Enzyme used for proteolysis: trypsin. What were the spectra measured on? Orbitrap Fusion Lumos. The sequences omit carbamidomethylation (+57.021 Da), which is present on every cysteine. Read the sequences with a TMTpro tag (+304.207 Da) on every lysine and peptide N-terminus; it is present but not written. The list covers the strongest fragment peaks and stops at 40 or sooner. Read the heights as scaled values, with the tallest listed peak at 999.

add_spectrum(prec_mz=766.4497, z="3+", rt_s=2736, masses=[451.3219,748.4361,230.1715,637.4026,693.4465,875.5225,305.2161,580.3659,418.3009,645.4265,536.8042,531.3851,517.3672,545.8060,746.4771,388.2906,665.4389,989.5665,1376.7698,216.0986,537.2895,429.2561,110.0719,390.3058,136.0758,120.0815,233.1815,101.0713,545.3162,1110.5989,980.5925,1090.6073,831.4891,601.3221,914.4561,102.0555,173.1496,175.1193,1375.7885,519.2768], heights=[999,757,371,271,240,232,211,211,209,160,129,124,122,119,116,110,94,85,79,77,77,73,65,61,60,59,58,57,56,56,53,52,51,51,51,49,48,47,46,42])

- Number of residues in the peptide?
  Number of residues: 15.

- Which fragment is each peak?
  [(451.3219, "y1 +K"), (580.3659, "y2 +E"), (693.4465, "y3 +I"), (980.5925, "y6 +SSI"), (418.3009, "b1 +I"), (531.3851, "b2 +L"), (645.4265, "b3 +N"), (746.4771, "b4 +T"), (875.5225, "b5 +E"), (989.5665, "b6 +N"), (1090.6073, "b7 +T"), (390.3058, "a1"), (216.0986, "internal NT"), (101.0713, "imm Q"), (102.0555, "imm E"), (305.2161, "tag ion")]

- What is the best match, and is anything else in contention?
  1) ILNTENTQVSSIIEK	99%

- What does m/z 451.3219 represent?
  The annotation at m/z 451.3219 is y1, which stands for the last residue (K), charge 1+.

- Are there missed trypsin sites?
  Zero.

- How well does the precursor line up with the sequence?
  The calculated value is m/z 766.4451, and the resulting error is +6.0 ppm.

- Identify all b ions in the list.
  b1, b2, b3, b4, b5, b6 and b7.